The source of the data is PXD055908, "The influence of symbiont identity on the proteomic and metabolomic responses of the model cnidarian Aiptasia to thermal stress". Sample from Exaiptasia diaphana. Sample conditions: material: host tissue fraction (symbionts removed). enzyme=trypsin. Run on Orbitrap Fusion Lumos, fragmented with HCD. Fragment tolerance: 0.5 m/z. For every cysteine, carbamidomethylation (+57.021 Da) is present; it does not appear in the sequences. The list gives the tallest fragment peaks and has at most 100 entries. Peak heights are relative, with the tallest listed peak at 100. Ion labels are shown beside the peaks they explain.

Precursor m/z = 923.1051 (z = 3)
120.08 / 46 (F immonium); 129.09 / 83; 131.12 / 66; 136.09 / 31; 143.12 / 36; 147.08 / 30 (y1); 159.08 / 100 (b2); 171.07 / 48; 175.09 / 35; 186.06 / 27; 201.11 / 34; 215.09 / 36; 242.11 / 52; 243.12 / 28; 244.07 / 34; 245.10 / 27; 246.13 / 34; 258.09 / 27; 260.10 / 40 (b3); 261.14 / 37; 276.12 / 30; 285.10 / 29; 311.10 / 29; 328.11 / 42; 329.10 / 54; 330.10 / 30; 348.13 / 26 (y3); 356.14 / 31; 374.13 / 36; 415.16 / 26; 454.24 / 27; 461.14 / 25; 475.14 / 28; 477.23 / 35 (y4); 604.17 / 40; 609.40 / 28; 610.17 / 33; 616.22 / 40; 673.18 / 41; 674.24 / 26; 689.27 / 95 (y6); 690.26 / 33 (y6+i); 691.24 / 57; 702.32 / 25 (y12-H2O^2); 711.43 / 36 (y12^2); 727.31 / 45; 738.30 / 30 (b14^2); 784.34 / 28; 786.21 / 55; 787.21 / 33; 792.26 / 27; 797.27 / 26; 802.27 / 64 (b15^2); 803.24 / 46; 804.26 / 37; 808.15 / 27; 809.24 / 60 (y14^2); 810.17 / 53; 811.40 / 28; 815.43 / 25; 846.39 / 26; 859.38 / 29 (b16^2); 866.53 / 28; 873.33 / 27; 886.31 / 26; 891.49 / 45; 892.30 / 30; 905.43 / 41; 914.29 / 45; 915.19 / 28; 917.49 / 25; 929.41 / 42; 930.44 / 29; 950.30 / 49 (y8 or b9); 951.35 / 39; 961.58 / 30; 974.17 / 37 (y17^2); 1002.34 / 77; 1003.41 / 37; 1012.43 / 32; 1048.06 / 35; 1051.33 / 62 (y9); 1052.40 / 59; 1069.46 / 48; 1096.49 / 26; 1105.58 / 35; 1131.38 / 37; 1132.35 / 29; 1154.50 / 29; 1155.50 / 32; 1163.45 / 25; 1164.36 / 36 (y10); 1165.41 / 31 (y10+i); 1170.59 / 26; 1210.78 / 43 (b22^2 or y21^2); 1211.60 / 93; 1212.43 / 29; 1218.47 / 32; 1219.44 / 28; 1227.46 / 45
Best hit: SATSPDDFESIPVKELTFNPDESNK [secure]
Chemical formula: C120H183N29O46 | Calculated mass: 2766.2872 Da | Precursor mass error: +2.3 ppm | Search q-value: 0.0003 | Taxon: Exaiptasia diaphana